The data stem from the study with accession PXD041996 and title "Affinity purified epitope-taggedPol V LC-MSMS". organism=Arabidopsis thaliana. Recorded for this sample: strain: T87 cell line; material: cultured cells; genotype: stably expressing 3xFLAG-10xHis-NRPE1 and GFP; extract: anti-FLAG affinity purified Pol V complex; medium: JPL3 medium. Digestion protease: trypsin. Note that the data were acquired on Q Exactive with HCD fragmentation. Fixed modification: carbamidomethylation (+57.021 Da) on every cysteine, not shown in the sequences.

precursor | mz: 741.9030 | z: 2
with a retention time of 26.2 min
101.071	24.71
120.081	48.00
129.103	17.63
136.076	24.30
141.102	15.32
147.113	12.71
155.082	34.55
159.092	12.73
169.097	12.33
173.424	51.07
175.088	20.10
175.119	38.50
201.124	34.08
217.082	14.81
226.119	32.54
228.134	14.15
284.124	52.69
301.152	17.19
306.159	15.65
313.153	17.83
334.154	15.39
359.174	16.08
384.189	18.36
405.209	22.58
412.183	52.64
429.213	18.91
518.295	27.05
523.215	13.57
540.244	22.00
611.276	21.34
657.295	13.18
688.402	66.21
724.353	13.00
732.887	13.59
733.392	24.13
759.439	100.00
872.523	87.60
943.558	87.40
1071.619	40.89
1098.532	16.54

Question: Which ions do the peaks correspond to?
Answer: 175.12 y1, 405.21 y3, 518.30 y4, 688.40 y6, 759.44 y7, 872.52 y8, 943.56 y9, 1071.62 y10, 155.08 b2, 284.12 b3, 412.18 b4, 540.24 b5, 611.28 b6, 523.22 b5-NH3, 384.19 a4, 733.39 precursor-NH3++, 101.07 imm(Q)

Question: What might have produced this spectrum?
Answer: PGEQQALAGIITER
P(correct): 99%